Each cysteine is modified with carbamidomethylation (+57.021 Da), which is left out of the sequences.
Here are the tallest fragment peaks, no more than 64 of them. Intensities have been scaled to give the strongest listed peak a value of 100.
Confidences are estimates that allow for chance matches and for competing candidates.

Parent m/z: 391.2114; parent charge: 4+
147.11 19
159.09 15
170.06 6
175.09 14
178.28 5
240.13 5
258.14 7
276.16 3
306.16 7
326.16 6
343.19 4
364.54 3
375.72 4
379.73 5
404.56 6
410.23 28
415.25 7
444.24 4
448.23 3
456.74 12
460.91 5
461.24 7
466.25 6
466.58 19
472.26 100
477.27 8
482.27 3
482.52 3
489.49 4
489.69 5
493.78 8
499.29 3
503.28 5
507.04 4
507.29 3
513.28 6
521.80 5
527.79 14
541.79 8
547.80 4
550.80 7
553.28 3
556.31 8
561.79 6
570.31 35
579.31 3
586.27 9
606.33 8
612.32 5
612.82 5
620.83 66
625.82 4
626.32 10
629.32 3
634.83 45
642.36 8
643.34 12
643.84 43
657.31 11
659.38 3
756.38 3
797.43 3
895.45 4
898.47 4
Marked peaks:
m/z 147.11: y1
m/z 159.09: imm W
m/z 258.14: y2-H2O
m/z 276.16: y2
m/z 306.16: a2
m/z 343.19: internal-WR
m/z 379.73: y6^2
m/z 410.23: y10^3
m/z 415.25: y7^2
m/z 472.26: y11^3
m/z 503.28: y4
m/z 527.79: y9-H2O^2
m/z 586.27: internal-WREN
m/z 606.33: y10-NH3^2
m/z 642.36: y5-NH3
m/z 643.84: b10^2
m/z 659.38: y5
Top candidate: FWRENAVRLNEK (0.99)
Precursor error: +0.2 ppm
Bond coverage: 8 of 11
Measured neutral mass: 1560.816 Da

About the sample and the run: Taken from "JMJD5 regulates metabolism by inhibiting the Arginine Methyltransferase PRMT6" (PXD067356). The study's record names Homo sapiens and Mus musculus. Sample details: genotype: JMJD5 catalytically dead mutant. Proteolytic enzyme: trypsin. Acquired on Orbitrap Fusion Lumos with HCD.